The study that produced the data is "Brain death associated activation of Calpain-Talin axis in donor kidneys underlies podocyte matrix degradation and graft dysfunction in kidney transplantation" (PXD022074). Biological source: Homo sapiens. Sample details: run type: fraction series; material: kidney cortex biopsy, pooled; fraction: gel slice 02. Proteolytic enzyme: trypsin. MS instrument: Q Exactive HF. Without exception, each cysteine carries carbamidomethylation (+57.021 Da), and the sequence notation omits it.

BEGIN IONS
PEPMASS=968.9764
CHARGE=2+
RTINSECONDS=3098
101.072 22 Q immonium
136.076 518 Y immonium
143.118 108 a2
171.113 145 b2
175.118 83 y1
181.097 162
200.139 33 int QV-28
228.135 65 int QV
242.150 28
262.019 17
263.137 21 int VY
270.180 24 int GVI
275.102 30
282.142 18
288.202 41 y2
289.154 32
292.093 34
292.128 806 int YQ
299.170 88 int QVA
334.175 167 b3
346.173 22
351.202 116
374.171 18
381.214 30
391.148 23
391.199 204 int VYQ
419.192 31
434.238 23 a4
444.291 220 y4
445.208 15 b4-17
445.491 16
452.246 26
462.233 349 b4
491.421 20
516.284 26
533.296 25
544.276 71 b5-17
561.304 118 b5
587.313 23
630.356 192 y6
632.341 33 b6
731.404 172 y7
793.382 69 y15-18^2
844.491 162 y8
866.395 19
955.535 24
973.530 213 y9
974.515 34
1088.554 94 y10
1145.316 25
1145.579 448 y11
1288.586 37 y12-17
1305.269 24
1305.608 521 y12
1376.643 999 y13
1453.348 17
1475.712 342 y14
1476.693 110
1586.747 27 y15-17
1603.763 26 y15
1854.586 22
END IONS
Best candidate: AVYQVACGDELTGEGVIR
P(correct): 0.99
Molecular formula: C82H133N23O29S
Theoretical neutral mass: 1935.9360 Da
Explained intensity: 87%
Bond coverage: 14 of 17
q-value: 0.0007
Protein's organism: Homo sapiens
Precursor neutral mass: 1935.938 Da